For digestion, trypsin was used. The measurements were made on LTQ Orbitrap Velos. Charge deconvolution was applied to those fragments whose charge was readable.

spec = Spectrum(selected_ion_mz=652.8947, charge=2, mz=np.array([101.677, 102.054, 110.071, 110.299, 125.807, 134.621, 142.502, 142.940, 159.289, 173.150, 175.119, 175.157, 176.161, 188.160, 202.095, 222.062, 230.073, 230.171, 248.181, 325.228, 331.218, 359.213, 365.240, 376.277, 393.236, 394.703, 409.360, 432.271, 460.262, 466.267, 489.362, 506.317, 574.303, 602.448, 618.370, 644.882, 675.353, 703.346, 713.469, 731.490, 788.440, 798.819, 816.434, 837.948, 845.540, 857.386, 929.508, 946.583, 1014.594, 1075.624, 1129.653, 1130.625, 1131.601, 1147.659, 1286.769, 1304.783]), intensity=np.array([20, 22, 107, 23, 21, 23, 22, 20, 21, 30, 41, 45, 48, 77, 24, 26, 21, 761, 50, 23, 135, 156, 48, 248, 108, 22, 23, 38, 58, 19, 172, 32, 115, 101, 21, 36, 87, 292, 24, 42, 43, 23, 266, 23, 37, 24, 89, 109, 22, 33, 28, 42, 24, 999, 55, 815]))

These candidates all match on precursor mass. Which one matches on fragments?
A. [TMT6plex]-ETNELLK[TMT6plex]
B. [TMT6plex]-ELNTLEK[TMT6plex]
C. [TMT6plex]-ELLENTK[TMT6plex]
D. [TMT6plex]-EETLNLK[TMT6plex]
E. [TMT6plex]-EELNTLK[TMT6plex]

A
Counting the matched b and y ions gives 12 for A, 4 for B, 4 for C, 6 for D and 6 for E.

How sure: almost certain
Annotation: y1 (376.277) | y2 (489.362) | y3 (602.448) | y4 (731.490) | y5 (845.540) | y6 (946.583) | b1 (359.213) | b2 (460.262) | b3 (574.303) | b4 (703.346) | b5 (816.434) | b6 (929.508) | a1 (331.218) | a2 (432.271) | a4 (675.353) | a5 (788.440) | precursor (1304.783) | imm. E (102.054) | tag ion (230.171)